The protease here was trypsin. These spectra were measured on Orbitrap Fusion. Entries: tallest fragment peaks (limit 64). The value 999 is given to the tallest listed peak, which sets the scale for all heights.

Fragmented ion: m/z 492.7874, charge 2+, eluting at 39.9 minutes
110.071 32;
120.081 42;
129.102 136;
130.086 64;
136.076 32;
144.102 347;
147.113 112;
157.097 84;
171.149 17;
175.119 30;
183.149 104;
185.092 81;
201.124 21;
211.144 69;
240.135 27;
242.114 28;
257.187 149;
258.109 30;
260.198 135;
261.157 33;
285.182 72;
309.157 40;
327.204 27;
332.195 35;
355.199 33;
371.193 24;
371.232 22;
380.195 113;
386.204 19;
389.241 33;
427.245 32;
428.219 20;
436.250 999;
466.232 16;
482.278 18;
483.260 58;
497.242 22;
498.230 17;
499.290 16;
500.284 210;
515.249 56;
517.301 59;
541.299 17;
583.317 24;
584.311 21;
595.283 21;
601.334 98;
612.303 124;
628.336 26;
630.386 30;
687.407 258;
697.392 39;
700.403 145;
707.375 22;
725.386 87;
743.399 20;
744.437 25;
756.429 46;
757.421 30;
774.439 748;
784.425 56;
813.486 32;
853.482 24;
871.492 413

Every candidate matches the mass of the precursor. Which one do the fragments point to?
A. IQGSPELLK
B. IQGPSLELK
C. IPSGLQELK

IPSGLQELK, labeled C. Matched ions (b and y): 8 for A, 7 for B and 12 for C.

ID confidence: confident, 99%
Ions assigned:
129.102: y1-H2O
130.086: y1-NH3
147.113: y1
157.097: PS-CO internal
183.149: a2
185.092: PS internal
211.144: b2
242.114: PSG internal
258.109: QE internal
260.198: y2
327.204: a4
355.199: b4
371.193: LQE internal
371.232: y3-H2O
386.204: SGLQ internal
389.241: y3
427.245: y8-H2O²⁺
428.219: GLQE internal
436.250: y8²⁺
483.260: PSGLQ internal
499.290: y4-H2O
517.301: y4
612.303: PSGLQE internal
630.386: y5
687.407: y6
697.392: a7
707.375: b7-H2O
725.386: b7
756.429: y7-H2O
774.439: y7
853.482: y8-H2O
871.492: y8